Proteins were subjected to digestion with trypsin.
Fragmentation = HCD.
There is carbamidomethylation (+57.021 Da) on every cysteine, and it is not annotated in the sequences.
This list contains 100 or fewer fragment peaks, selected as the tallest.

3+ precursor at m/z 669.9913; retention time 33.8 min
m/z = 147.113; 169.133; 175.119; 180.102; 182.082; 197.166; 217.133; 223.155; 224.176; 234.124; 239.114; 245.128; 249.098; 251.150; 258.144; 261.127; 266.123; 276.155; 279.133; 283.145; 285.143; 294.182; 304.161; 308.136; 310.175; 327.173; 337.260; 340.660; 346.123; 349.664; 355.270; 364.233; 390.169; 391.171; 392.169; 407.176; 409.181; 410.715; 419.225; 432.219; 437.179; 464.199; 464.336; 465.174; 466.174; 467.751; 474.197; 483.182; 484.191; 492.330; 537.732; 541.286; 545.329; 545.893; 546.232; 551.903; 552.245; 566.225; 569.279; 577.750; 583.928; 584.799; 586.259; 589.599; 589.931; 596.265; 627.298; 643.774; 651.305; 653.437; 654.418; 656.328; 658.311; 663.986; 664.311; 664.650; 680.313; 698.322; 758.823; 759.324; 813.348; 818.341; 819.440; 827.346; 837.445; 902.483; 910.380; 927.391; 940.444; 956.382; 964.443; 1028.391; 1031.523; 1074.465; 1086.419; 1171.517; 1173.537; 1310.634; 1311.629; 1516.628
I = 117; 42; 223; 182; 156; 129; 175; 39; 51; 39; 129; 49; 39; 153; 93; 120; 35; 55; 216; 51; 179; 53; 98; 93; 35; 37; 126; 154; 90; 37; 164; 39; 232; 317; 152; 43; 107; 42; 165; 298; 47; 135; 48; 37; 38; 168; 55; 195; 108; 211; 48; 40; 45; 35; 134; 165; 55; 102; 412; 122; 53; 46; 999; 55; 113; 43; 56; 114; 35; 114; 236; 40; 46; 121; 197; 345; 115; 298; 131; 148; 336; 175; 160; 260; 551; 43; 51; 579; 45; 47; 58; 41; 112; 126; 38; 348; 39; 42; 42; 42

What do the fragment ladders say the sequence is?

Neutral mass 2006.952 Da (precursor m/z 669.9913, 3+).

Starting from water plus a proton (19.018), the y series reads from the C-terminus:
y1 175.119: +156.101 = R
y2 304.161: +129.042 = E
y3 432.219: +128.058 = Q
y4 569.279: +137.060 = H
y5 698.322: +129.043 = E
y6 813.348: +115.026 = D
y7 927.391: +114.043 = N
y8 1074.465: +147.074 = F
y9 1171.517: +97.052 = P
y? 1516.628: +345.111 = an unassigned stretch
Last y ion to whole peptide (MH+): 491.33 = an unassigned stretch

b ladder, starting at 1.007 for a proton, read from the N-terminus:
b? 355.270: +354.263 = an unassigned stretch
b? 492.330: +137.060 = H
b? 837.445: +345.115 = an unassigned stretch
b? 1310.634: +473.189 = an unassigned stretch

Partial sequence: [gap 354.263]H[gap 345.115]PFNDEHQER.

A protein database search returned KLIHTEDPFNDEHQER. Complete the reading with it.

- KLI: calculated 354.263, observed 354.263
- TED: calculated 345.117, observed 345.115
Peptide mass: 2006.945 Da (calculated).

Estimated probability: 99%
Assigned peaks:
169.133	b3-H2O(2+)
175.119	y1
217.133	internal PF-CO
223.155	internal IH-CO
224.176	b2-H2O
239.114	internal HT
245.128	internal PF
251.150	internal IH
266.123	internal HQ
285.143	y4(2+)
304.161	y2
337.260	b3-H2O
340.660	y5-H2O(2+)
346.123	internal TED
349.664	y5(2+)
355.270	b3
364.233	internal LIH
407.176	y6(2+)
410.715	b7-NH3(2+)
419.225	b7(2+)
432.219	y3
464.199	y7(2+)
464.336	a4
467.751	b8(2+)
474.197	internal DPFN
483.182	internal HTED
492.330	b4
537.732	y8(2+)
541.286	b9(2+)
551.903	y13(3+)
569.279	y4
577.750	y9-NH3(2+)
586.259	y9(2+)
589.599	y14(3+)
589.931	y14(3+) 13C
643.774	y10(2+)
663.986	p-H2O(3+)
664.311	p-NH3(3+)
664.650	p-NH3(3+) 13C
680.313	y5-H2O
698.322	y5
758.823	y12(2+)
759.324	y12(2+) 13C
813.348	y6
818.341	y13-H2O(2+)
819.440	b7-H2O
827.346	y13(2+)
837.445	b7
927.391	y7
1074.465	y8
1171.517	y9
1310.634	b11
1311.629	b11 13C
1516.628	y12